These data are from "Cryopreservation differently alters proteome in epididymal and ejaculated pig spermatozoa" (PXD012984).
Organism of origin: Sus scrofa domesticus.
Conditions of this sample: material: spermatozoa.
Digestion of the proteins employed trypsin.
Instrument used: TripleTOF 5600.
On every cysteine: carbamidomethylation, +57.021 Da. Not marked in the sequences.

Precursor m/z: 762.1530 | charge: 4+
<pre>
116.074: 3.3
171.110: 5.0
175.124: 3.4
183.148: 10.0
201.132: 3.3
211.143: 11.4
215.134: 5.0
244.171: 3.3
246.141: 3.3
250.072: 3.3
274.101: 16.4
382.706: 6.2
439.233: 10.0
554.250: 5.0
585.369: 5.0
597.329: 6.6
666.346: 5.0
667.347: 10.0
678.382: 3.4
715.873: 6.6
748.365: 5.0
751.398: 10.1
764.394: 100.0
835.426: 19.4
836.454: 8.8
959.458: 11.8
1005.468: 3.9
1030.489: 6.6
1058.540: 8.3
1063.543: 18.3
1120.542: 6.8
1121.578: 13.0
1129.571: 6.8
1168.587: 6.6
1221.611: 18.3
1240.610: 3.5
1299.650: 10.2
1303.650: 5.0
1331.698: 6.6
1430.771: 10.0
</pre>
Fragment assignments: 439.233 is y3 +TYR, 554.250 is y4 +D, 667.347 is y5 +L, 764.394 is y6 +P, 382.706 is y6++, 835.426 is y7 +A, 1063.543 is y9 +DL, 1120.542 is y10 +G, 1221.611 is y11 +T, 585.369 is b6, 1168.587 is b13, 666.346 is b14++ +Y, 715.873 is b15++ +V, 751.398 is b16++ +A, 1430.771 is y13-NH3, 1121.578 is y21-H2O++, 211.143 is int. PI, 597.329 is int. PIITGD
Top hit: TTGLVLGSGHGTSYVAPIITGDLAPLDTYR (90%)
PTMs: none; Molecular formula: C136H217N35O44; Calculated mass: 3044.5819 Da; Precursor mass error: +0.3 ppm; Matched intensity: 66%; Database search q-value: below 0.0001